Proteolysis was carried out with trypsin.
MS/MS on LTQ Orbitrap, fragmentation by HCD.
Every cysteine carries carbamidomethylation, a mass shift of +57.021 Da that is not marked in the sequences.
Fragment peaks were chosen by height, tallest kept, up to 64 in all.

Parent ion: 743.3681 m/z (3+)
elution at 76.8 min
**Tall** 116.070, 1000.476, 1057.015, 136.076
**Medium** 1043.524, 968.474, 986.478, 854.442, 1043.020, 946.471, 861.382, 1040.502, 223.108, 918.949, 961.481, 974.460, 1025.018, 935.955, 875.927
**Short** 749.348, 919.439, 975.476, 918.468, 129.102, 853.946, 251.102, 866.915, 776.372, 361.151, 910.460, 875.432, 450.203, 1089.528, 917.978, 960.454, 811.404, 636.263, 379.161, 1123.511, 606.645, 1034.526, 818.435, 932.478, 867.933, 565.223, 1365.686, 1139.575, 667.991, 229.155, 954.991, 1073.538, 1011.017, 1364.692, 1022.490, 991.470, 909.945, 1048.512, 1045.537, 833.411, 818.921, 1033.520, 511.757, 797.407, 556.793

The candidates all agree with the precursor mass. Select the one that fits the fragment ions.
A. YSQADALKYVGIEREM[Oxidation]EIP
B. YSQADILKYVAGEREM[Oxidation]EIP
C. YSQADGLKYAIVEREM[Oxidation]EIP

A
Matched b and y ions by option: 14 for A, 9 for B and 10 for C.

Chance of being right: 0.99
Peak identities:
- y1, 116.070
- imm Y, 136.076
- a2, 223.108
- y2, 229.155
- b2, 251.102
- b3-H2O, 361.151
- b3, 379.161
- b4, 450.203
- b9-H2O^2, 511.757
- b5, 565.223
- b6, 636.263
- b7, 749.348
- b16^2, 935.955
- b17-H2O^2, 991.470
- b17^2, 1000.476
- b9-H2O, 1022.490
- b9, 1040.502
- b18-NH3^2, 1048.512
- b18^2, 1057.015
- y9, 1089.528
- b10, 1139.575